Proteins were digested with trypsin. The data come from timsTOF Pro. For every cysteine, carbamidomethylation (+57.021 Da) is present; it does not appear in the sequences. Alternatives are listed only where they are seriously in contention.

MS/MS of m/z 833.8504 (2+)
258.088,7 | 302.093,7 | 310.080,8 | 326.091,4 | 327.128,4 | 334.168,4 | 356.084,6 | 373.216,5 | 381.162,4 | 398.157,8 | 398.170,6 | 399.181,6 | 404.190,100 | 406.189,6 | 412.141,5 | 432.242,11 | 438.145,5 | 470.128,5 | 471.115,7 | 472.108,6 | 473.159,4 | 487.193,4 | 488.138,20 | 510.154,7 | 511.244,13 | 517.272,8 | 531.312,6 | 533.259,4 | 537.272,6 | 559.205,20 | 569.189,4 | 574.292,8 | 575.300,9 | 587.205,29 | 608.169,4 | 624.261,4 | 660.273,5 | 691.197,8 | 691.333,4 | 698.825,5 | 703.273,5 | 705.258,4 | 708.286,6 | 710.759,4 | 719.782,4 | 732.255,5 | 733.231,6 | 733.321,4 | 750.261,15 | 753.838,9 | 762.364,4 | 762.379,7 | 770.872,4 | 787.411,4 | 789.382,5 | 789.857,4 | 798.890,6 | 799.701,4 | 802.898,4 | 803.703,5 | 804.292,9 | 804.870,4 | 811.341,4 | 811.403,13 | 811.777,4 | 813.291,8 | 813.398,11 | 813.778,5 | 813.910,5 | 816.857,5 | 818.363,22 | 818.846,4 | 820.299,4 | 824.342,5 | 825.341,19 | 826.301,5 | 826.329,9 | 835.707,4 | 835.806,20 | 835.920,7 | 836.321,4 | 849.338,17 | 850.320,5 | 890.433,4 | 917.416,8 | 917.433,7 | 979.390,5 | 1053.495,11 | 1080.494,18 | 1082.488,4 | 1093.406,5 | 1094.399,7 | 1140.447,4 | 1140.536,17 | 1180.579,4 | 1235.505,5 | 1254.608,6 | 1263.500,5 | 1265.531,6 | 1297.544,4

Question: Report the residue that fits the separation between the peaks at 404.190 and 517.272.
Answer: The separation is 113.082, consistent with leucine or isoleucine (L/I) at residue mass 113.084.

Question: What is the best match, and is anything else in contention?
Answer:
1) CPDDVYVEDGIPCK [99%]

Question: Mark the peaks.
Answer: {"258.088": "b2+", "302.093": "internal EDG", "404.190": "y3+", "470.128": "b4-H2O+", "488.138": "b4+", "517.272": "y4+", "569.189": "b5-H2O+", "574.292": "y5+", "587.205": "b5+", "732.255": "b6-H2O+", "750.261": "b6+", "753.838": "y13++", "818.363": "y7+", "825.341": "parent-NH3++", "849.338": "b7+", "917.433": "y8+", "1080.494": "y9+", "1093.406": "b9+", "1235.505": "a11+", "1263.500": "b11+"}

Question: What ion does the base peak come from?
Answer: m/z 404.190 is assigned as y3+, that is, the last 3 residues (PCK), charge 1+.

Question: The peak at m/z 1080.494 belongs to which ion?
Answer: m/z 1080.494 is due to y9+, that is, the last 9 residues (YVEDGIPCK), charge 1+.

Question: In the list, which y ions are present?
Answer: y3, y4, y5, y7, y8, y9 and y13.

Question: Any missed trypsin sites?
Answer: It has none.